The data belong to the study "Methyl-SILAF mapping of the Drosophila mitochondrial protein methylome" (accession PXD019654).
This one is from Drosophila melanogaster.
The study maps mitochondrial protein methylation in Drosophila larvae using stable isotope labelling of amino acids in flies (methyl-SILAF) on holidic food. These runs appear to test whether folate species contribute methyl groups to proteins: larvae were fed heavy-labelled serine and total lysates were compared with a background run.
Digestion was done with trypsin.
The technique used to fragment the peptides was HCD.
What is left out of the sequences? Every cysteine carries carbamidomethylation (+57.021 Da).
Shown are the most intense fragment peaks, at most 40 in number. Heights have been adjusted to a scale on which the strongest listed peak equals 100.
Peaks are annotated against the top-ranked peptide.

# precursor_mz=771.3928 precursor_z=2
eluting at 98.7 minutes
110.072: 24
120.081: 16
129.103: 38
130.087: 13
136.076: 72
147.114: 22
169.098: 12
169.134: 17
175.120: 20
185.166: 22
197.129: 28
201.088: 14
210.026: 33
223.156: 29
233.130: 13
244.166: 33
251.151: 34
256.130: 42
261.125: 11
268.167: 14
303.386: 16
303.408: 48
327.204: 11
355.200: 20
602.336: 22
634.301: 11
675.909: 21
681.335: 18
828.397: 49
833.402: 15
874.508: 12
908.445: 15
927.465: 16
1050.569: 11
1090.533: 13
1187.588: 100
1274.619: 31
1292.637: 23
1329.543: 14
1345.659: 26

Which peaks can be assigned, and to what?
y1 +R = 175.12; y6 = 681.34; y7 +F = 828.40; y8 +V = 927.47; y9 +Y = 1090.53; y10 +P = 1187.59; y11 +S = 1274.62; y12 +A = 1345.66; b2 +VP = 197.13; b3 +A = 268.17; b4 +S = 355.20; b12-H2O = 1292.64; a2 = 169.13; a4 = 327.20; int. PA = 169.10; int. PY-CO = 233.13; int. PAS = 256.13; int. PY = 261.13; imm(F) = 120.08; imm(Y) = 136.08

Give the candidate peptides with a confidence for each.
VPASPYVFSYQAGR (confidence 99%)

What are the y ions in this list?
y1, y6, y7, y8, y9, y10, y11 and y12.